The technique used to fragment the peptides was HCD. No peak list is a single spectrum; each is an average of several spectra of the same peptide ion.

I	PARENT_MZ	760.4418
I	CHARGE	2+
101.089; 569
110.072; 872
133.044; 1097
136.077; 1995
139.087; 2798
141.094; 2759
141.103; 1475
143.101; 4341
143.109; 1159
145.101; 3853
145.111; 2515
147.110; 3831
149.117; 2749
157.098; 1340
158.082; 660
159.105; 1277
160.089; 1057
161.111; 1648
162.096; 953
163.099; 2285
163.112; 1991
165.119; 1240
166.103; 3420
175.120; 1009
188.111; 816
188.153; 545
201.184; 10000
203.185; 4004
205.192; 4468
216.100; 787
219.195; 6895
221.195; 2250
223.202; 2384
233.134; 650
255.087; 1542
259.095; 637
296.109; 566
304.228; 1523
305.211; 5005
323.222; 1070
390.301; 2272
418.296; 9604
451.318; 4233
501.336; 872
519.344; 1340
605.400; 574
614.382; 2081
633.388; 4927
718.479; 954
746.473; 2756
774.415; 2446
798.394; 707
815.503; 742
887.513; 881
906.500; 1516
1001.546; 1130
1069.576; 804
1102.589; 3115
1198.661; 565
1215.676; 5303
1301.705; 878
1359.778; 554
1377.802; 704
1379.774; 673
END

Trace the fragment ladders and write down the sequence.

The precursor ion (m/z 760.4418, charge 2+) has a neutral mass of 1518.869 Da.

y-ion series, C-terminus onward, starting at 19.018 (water plus a proton):
y1 451.318: +432.300 = K(+304.21)
y2 614.382: +163.064 = Y
y ion 774.415: +160.033 = a gap consistent with C + G
y ion 1001.546: +227.131 = a gap consistent with A + R, or L/I + N, or Q + V
y ion 1102.589: +101.043 = T
Last y ion to whole peptide (MH+): 417.29 = L/I with the terminal +304.21

Series: b; read from: N-terminus; start: a proton (1.007):
b1 418.296: +417.289 = L/I with the terminal +304.21
b2 519.344: +101.048 = T
b3 633.388: +114.044 = N
b4 746.473: +113.085 = L/I
b ion 906.500: +160.027 = a gap consistent with C + G
b ion 1069.576: +163.076 = Y
Between the last b ion and the whole peptide (MH+ - H2O): 432.29 = K(+304.21)

What the steps support is (+304.21)-LTNL(160.027 Da)YK(+304.21); they leave the rest open. Each L may be isoleucine.

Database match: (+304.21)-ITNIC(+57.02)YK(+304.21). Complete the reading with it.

- C(+57.02): calculated 160.031, observed 160.027
Whole peptide: calculated 1518.869 Da, measured 1518.869.

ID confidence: 99%
Peak identities: 133.044 = Imm-C(cam), 136.077 = Imm-Y, 305.211 = intact tag, 390.301 = a1, 418.296 = b1, 451.318 = y1, 501.336 = b2-H2O, 519.344 = b2, 605.400 = a3, 614.382 = y2, 633.388 = b3, 718.479 = a4, 746.473 = b4, 774.415 = y3, 906.500 = b5, 1001.546 = y5, 1069.576 = b6, 1102.589 = y6